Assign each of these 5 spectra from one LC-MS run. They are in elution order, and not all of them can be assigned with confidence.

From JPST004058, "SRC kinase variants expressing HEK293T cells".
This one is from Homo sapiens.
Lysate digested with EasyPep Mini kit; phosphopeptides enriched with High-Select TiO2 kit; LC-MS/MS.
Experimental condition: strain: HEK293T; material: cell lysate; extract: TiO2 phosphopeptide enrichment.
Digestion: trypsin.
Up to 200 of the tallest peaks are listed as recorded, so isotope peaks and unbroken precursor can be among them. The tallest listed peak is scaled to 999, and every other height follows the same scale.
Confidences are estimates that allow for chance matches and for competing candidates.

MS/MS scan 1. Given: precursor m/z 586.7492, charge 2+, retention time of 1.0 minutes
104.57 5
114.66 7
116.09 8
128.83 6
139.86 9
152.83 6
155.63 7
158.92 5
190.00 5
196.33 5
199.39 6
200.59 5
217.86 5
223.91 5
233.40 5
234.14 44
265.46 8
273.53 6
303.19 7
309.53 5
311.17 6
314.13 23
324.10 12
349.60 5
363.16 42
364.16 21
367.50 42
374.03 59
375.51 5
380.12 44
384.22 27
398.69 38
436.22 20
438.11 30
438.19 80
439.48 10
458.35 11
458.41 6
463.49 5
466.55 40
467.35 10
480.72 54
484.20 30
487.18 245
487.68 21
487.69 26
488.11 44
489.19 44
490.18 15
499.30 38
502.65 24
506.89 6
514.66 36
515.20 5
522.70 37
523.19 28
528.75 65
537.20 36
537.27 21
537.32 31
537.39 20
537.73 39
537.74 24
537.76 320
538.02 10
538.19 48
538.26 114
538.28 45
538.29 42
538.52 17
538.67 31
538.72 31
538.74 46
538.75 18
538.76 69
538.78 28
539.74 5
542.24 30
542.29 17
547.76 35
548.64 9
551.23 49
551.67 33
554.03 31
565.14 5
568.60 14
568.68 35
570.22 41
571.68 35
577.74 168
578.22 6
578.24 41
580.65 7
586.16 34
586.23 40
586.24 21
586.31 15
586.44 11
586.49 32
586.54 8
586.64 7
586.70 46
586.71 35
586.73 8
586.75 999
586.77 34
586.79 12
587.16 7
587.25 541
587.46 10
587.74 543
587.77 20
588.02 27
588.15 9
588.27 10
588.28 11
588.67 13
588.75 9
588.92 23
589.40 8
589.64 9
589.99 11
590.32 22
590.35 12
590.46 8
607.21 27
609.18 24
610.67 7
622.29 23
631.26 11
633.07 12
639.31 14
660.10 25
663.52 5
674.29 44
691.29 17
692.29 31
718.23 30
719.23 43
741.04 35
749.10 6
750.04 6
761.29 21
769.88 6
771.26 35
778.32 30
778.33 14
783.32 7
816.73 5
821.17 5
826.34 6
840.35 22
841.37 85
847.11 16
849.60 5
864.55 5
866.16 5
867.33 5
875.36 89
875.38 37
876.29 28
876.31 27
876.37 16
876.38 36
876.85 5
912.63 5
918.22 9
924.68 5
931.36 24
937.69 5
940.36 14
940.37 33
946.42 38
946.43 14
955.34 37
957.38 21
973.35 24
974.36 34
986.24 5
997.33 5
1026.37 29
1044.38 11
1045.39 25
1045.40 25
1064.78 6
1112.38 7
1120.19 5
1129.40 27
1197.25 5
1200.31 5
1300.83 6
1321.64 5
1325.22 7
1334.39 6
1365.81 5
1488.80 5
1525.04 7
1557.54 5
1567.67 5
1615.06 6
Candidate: KAPSAS(ph)DSDSK (likely) / KAPSASDS(ph)DSK (unlikely)
Species: Homo sapiens
Labelled peaks under the best match: 234.14 is y2, 384.22 is b4, 438.19 is y9-98^2+, 487.18 is y9^2+, 487.68 is y9^2+ 13C, 487.69 is y9^2+ 13C, 522.70 is y10^2+, 537.76 is precursor-98^2+, 551.23 is y5, 577.74 is precursor-18^2+, 578.22 is precursor-17^2+, 578.24 is precursor-18^2+ 13C, 586.75 is precursor^2+, 639.31 is b7-98, 691.29 is y7-98, 718.23 is y6, 771.26 is y7-18, 778.32 is y8-98, 841.37 is b9-98, 875.38 is y9-98, 876.29 is y8, 946.42 is y10-98, 955.34 is y9-18, 973.35 is y9, 1026.37 is b10, 1044.38 is y10

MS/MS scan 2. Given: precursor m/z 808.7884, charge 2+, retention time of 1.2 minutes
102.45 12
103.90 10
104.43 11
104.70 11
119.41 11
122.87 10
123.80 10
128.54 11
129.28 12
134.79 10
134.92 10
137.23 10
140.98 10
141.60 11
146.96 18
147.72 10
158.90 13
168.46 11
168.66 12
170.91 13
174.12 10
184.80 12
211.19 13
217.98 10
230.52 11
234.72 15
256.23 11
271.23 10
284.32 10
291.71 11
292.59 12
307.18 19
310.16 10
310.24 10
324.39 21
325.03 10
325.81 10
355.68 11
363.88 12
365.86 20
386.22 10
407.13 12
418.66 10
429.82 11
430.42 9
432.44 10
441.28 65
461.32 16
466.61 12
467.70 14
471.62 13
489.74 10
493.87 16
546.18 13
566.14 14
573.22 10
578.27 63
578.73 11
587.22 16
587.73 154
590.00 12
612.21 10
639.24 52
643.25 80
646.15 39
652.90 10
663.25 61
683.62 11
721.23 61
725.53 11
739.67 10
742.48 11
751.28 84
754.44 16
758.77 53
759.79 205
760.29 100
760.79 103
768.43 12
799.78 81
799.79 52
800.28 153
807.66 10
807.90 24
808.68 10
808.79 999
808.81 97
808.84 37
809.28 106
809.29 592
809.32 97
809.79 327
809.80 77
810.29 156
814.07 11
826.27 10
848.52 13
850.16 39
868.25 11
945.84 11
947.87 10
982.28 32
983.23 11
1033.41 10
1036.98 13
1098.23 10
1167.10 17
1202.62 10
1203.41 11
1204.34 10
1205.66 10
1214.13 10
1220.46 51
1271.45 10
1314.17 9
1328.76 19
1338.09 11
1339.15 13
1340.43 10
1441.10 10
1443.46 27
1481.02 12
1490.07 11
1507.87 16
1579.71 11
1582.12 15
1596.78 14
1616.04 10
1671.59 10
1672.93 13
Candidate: AY(ph)EHSAY(ph)GHHER (possible) / AY(ph)EHS(ph)AYGHHER (possible)
Species: Homo sapiens
Labelled peaks under the best match: 578.27 is y4, 578.73 is y9-17^2+, 587.22 is y9^2+, 643.25 is y10-17^2+, 721.23 is b6-18, 759.79 is precursor-98^2+, 760.29 is precursor-98^2+ 13C, 760.79 is precursor-98^2+ 13C2, 799.78 is precursor-18^2+, 800.28 is precursor-17^2+, 808.79 is precursor^2+, 982.28 is b7

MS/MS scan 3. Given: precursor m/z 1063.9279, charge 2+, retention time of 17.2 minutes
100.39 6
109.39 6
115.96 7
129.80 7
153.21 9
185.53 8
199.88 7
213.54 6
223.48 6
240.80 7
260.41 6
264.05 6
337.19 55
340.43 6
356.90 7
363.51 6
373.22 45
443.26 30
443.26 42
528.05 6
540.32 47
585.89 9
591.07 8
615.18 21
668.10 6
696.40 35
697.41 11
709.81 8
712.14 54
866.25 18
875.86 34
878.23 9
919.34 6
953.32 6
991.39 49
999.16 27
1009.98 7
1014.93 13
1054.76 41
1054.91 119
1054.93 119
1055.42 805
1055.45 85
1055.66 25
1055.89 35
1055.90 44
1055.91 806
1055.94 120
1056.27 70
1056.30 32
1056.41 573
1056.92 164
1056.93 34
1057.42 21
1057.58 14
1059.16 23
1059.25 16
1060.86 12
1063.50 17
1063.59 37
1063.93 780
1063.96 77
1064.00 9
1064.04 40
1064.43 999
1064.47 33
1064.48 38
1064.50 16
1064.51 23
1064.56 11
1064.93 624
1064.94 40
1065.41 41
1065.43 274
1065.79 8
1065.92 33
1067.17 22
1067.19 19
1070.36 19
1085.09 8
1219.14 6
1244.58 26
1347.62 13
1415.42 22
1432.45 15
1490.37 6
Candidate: QGSEHTY(ph)ESC(cam)GDGVPAPQK (possible) / QGS(ph)EHTYESC(cam)GDGVPAPQK (unlikely) / QGSEHT(ph)YESC(cam)GDGVPAPQK (unlikely)
Labelled peaks under the best match: 443.26 is y4, 540.32 is y5, 696.40 is y7, 919.34 is y16-17^2+, 991.39 is y18-17^2+, 1014.93 is precursor-98^2+, 1054.91 is precursor-18^2+, 1055.42 is precursor-17^2+, 1063.93 is precursor^2+, 1244.58 is y12

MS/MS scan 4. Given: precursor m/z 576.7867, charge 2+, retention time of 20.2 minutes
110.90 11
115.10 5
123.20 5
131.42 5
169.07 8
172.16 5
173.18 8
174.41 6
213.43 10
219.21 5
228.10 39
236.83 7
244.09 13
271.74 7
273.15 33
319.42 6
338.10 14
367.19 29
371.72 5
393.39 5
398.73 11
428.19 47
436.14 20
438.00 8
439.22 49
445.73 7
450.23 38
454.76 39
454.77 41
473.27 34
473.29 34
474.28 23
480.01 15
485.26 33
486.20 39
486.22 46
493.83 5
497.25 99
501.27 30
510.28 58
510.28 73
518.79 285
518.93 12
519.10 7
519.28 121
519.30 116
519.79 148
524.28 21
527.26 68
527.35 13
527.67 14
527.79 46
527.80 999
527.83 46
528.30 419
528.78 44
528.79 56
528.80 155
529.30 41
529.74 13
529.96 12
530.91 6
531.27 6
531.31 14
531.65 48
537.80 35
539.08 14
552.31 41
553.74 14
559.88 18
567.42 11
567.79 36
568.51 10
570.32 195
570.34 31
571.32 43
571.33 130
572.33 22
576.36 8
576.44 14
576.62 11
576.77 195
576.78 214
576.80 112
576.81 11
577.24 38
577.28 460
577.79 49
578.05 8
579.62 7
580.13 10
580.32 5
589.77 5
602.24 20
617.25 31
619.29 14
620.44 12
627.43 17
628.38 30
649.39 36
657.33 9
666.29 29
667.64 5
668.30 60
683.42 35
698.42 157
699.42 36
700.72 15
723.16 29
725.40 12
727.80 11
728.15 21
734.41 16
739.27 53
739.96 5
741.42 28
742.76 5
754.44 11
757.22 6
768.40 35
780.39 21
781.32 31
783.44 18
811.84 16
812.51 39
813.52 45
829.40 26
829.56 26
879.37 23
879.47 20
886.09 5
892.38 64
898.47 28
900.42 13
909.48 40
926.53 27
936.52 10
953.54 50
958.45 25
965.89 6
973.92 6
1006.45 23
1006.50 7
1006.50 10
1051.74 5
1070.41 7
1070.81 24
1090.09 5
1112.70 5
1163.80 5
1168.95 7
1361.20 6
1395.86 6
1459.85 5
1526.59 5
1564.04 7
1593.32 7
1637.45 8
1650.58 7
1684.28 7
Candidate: ENIKPSLGS(ph)K (likely) / ENIKPS(ph)LGSK (unlikely)
Species: Homo sapiens
Labelled peaks under the best match: 244.09 is b2, 273.15 is y3-98, 473.27 is y5-98, 485.26 is b4, 527.80 is precursor-98^2+, 528.30 is precursor-98^2+ 13C, 528.80 is precursor-98^2+ 13C2, 529.30 is precursor-98^2+ 13C3, 567.79 is precursor-18^2+, 570.32 is y6-98, 571.33 is y6-98 13C, 572.33 is y6-98 13C2, 668.30 is y6, 698.42 is y7-98, 699.42 is y7-98 13C, 909.48 is y8, 1006.45 is b9, 1006.50 is y9-17

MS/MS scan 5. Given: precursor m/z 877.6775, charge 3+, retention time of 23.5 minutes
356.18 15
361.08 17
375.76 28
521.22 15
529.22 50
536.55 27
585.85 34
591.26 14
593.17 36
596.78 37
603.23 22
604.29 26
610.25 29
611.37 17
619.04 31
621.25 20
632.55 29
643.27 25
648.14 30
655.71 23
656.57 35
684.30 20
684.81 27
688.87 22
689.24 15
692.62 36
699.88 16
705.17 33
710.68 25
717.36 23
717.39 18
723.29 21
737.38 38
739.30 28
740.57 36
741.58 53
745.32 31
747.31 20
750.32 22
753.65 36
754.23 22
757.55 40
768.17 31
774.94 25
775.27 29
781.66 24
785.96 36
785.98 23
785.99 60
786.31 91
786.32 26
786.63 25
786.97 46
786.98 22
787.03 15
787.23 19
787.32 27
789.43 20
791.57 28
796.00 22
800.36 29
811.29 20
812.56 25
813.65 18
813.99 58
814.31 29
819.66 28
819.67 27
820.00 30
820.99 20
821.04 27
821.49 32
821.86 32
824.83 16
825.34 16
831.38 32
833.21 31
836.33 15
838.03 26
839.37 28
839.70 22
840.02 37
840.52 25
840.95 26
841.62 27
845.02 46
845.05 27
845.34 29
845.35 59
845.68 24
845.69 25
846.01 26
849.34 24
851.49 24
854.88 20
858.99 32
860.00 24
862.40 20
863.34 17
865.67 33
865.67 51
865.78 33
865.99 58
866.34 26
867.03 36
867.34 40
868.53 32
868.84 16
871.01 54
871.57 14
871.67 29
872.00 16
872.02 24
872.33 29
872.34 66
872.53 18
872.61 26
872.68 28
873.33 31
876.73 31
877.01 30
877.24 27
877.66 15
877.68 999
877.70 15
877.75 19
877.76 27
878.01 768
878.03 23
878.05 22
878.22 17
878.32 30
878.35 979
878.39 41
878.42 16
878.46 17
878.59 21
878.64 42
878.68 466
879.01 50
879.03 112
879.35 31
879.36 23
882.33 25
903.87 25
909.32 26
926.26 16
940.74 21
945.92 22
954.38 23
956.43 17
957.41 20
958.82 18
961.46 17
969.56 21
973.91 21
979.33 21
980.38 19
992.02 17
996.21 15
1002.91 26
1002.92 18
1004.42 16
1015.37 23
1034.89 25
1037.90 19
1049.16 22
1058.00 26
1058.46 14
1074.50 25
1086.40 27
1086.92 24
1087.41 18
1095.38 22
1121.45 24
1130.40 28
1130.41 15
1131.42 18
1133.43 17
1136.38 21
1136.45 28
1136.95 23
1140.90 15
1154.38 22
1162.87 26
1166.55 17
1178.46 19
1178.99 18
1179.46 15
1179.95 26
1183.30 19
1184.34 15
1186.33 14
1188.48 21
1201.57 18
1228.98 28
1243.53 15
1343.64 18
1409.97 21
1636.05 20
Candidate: SSTPSS(ph)PTGTS(ph)SSDSGGHHIGWGER (unlikely) / SSTPSS(ph)PTGTSSS(ph)DSGGHHIGWGER (unlikely) / SSTPSS(ph)PTGTSS(ph)SDSGGHHIGWGER (unlikely) / SSTPSS(ph)PTGT(ph)SSSDSGGHHIGWGER (unlikely)
Labelled peaks under the best match: 529.22 is b6-98, 596.78 is y11^2+, 604.29 is y5, 717.36 is y6, 785.96 is y22^3+, 824.83 is y15^2+, 825.34 is y15^2+ 13C, 845.02 is precursor-98^3+, 845.35 is precursor-98^3+ 13C, 845.68 is precursor-98^3+ 13C2, 845.69 is precursor-98^3+ 13C2, 846.01 is precursor-98^3+ 13C3, 854.88 is y17-98^2+, 866.34 is y16-18^2+, 871.67 is precursor-18^3+, 872.00 is precursor-18^3+ 13C, 872.33 is precursor-18^3+ 13C2, 877.68 is precursor^3+, 882.33 is b9, 903.87 is y17^2+, 954.38 is y18^2+, 1002.91 is y19^2+, 1086.40 is y20^2+, 1178.46 is y22^2+, 1179.95 is b24-98^2+, 1228.98 is y23^2+